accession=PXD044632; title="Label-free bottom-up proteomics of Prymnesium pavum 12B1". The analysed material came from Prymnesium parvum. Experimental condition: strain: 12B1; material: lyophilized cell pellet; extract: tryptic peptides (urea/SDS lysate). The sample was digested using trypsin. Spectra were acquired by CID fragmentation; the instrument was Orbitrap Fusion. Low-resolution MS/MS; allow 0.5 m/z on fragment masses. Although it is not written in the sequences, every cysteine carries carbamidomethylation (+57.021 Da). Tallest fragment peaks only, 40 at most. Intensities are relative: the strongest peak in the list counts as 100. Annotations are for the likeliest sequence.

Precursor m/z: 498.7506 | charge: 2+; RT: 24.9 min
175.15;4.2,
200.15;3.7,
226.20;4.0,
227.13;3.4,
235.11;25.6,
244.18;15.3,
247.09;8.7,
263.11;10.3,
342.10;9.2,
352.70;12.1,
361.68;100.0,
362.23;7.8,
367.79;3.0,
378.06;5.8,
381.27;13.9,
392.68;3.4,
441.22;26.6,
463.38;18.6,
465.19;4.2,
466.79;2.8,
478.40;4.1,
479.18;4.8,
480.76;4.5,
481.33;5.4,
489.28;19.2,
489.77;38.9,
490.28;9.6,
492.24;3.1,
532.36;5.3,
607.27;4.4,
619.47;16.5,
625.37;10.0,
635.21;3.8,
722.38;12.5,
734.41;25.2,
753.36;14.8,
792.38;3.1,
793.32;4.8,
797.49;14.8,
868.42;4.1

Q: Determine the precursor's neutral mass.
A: It comes to 995.487 Da, via (m/z − 1.00728) × 2.

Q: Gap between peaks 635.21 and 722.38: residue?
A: The gap is 87.17, which matches serine (S), residue mass 87.03.

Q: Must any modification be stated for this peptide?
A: No, none to report.

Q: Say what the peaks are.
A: a2 = 235.11, b2 = 263.11, y3 = 362.23, y7^2+ = 367.79, b3 = 378.06, y8^2+ = 441.22, b4 = 465.19, parent-18^2+ = 489.77, y5 = 532.36, a6 = 607.27, y6 = 619.47, b6 = 635.21, b7 = 722.38, y7 = 734.41

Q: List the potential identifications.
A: DFDSGISKK
Estimated probability: 99%